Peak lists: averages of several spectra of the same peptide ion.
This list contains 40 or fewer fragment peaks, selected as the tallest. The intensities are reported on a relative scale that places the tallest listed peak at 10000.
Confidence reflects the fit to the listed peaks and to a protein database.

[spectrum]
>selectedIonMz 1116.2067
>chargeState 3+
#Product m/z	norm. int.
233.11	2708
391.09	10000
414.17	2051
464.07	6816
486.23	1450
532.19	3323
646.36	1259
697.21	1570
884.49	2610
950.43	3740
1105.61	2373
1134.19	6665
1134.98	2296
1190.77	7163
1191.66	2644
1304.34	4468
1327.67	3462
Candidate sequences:
- NYGELYNILGWGEEYFAVNTEGHLSVKPF: 90%
Elemental formula: C157H220N36O46; Theoretical neutral mass: 3345.5982 Da; Cleavages seen: 9 of 28; Stretches of unproven order: N1-E4, L5-Y6, N7-I8, W11-A17, V18-E21, H23-V26, K27-F29
Fragment assignments:
y(3): 391.09
y(7)^2+: 414.17
y(8): 884.49
y(12): 1327.67
y(19)^2+: 1105.61
y(20)^2+: 1134.19
y(21)^2+: 1190.77
y(23)^2+: 1304.34
b(4): 464.07
b(8)-NH3: 950.43

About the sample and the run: The biological material was derived from Zea mays. These are HCD spectra. Fragment masses are of low resolution, good to about 0.5 m/z.